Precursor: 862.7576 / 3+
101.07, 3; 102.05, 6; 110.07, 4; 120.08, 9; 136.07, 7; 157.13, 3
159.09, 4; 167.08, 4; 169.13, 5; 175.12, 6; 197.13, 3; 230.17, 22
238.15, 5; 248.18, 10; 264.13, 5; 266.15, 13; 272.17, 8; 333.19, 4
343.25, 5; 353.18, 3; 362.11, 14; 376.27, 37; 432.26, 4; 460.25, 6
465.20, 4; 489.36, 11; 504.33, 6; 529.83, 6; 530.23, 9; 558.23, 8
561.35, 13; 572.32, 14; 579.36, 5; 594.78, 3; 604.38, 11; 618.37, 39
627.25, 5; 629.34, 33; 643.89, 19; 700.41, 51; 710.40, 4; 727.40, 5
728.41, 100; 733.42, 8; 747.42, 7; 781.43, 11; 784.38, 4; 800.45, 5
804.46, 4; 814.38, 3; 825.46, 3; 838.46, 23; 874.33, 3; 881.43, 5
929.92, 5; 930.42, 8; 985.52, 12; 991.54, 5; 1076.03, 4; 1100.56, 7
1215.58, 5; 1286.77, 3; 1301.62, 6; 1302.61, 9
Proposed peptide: [+229.1629]-IGGDGVPPS[+79.9663]PVSNDFGYGGQK[+229.1629]
Probability correct: 0.98
Formula: C106[13C]8H175N26[15N]2O38P
Theoretical neutral mass: 2585.2569 Da
Bond coverage: 14 of 20
Observed mass: 2585.251 Da
Order not shown by the fragments: G2-D4, P8-V11, S12-N13
Peak identities:
ion	m/z
b6	728.41
a6	700.41
y4	618.37
y1	376.27
b5	629.34
y6	838.46
whole tag	230.17
PPS[+79.9663] internal	362.11
b4	572.32
y3	561.35
y7	985.52
y5	781.43
immonium F	120.08
y15++ isotope	930.42
PPS[+79.9663]PV internal	558.23
immonium Y	136.07
y8	1100.56
y2	504.33
y10	1301.62
b9-H3PO4	991.54
y15++	929.92
b1	343.25
VP-CO internal	169.13
b6-H2O	710.40
b7	825.46
VP internal	197.13
immonium Q	101.07

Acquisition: Taxon: Danio rerio. Sample details: material: liver; extract: IMAC phosphopeptide enrichment; tmt mix: wild type and elovl6 knockout livers. Proteolytic enzyme: trypsin. Acquisition: HCD on Q Exactive Plus.